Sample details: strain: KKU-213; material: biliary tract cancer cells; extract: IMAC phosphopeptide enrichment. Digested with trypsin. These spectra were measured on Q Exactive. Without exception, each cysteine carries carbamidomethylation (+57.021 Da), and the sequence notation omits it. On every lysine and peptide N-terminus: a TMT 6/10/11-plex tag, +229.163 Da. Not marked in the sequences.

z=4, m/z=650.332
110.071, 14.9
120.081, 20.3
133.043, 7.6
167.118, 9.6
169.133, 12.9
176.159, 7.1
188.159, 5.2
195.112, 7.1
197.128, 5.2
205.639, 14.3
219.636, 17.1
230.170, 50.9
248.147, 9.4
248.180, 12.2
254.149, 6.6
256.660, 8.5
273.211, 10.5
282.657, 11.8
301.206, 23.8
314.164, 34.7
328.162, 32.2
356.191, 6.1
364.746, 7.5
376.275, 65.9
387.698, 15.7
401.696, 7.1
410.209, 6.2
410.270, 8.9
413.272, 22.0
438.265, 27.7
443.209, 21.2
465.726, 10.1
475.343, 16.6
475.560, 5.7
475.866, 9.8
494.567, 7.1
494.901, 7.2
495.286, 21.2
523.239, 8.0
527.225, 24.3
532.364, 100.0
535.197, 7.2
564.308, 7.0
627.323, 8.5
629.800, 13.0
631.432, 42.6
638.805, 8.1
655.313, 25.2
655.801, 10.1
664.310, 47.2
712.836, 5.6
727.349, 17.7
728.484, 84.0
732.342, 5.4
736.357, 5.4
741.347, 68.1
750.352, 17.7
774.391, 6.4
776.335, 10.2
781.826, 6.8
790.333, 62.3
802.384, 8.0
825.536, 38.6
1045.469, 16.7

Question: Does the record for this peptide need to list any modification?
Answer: Yes. What should be reported: phosphorylation on S10.

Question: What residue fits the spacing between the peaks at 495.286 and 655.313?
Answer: Observed difference: 160.027. Matching residue: cysteine (C) with carbamidomethylation. Residue mass: 160.031.

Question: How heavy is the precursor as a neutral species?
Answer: It is 2597.299 Da, since (m/z − 1.00728) × 4 gives that value.

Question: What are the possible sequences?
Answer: AHGCFQDGRS[+79.9663]PGPPPPVGVK 99%

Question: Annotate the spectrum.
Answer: Imm-H (110.07) | Imm-F (120.08) | Imm-C(cam) (133.04) | int. PP-CO (167.12) | int. PV-CO (169.13) | int. PP (195.11) | int. PV (197.13) | b2++ (219.64) | tag ion (230.17) | b3++ (248.15) | int. PVG (254.15) | a1 (273.21) | b1 (301.21) | b4++ (328.16) | y5++ (364.75) | y1 (376.28) | b5++ (401.70) | a2 (410.27) | y6++ (413.27) | b2 (438.27) | b6++ (465.73) | y2 (475.34) | b10+++ (475.87) | b3 (495.29) | b7++ (523.24) | b12+++ (527.23) | y3 (532.36) | a4 (627.32) | b9++ (629.80) | y4 (631.43) | b4 (655.31) | b10-H3PO4++ (664.31) | b11-H3PO4++ (712.84) | y5 (728.48) | b12-H3PO4++ (741.35) | a5 (774.39) | b12-NH3++ (781.83) | b12++ (790.33) | b5 (802.38) | y6 (825.54) | b7 (1045.47)

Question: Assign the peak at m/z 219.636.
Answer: It is b2++ at m/z 219.636: the first 2 residues (AH), charge 2+.

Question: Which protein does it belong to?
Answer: Probable E3 ubiquitin-protein ligase IRF2BPL (IRF2BPL, Q9H1B7), residues 60 to 79.